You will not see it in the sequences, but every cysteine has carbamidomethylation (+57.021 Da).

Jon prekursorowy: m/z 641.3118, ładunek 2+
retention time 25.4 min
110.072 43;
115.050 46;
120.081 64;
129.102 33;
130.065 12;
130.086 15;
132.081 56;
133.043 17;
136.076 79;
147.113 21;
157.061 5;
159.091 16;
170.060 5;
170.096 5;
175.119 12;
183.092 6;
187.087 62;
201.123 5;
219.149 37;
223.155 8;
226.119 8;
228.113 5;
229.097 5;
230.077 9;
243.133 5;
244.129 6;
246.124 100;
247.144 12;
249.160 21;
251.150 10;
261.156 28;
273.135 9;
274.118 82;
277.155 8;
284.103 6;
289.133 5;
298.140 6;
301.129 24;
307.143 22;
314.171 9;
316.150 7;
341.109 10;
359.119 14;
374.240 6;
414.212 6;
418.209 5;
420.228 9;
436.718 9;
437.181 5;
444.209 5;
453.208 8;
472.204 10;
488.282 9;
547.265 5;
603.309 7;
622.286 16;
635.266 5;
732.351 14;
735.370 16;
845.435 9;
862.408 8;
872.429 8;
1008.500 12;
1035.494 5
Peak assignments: 246.124 (a2), 274.118 (b2), 136.076 (immonium Y), 129.102 (y1-H2O), 261.156 (y2), 147.113 (y1), 159.091 (immonium W), 130.086 (y1-NH3), 359.119 (internal-EDN), 732.351 (y6), 1008.500 (y8), 341.109 (internal-EDN-H2O), 472.204 (internal-IEDN), 488.282 (y4), 845.435 (y7), 603.309 (y5), 244.129 (y2-NH3), 414.212 (y7-H2O^2), 374.240 (y3), 437.181 (b3)
Peptide: SWYIEDNINK
Reliability: 0.99
Other candidates: none in contention
PTMs: none; Formula: C58H84N14O19; Calculated mass: 1280.6037 Da; Mass error: +4.2 ppm; Matched intensity: 42%; Backbone bonds with an ion: 8 of 9; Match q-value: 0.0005; Species: Equus caballus; Precursor neutral mass: 1280.609 Da; Order not shown by the fragments: S1-W2

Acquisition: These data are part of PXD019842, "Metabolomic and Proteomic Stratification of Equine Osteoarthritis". The sample is from Equus caballus. Conditions of this sample: material: synovial fluid; extract: ProteoMiner depleted. Enzyme: trypsin. MS used: Q Exactive.